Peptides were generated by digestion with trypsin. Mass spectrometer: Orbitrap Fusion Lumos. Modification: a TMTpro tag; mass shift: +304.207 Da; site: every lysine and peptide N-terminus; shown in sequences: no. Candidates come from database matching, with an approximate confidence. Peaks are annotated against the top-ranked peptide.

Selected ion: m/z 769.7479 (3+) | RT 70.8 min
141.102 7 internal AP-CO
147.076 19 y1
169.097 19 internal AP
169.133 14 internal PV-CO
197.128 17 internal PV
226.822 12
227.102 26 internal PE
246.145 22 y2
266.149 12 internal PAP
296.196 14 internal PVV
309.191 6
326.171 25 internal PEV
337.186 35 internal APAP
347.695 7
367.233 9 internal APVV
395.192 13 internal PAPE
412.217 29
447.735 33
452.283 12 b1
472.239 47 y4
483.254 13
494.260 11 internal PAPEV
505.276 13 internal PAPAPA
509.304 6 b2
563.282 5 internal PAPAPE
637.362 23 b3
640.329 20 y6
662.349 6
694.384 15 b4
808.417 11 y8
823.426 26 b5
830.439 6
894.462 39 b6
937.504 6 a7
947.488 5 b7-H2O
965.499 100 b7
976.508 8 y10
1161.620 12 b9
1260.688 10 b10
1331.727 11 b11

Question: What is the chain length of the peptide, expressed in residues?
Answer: 21 amino acid residues.

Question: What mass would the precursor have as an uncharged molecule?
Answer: With 1.00728 as the proton mass, (m/z − 1.00728) × 3 = 2306.222 Da.

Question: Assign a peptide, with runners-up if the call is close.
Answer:
1. FGQGEAAPVVAPAPAPAPEVQ - 99%

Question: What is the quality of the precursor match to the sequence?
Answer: A theoretical m/z of 769.7483 puts the error at -0.5 ppm.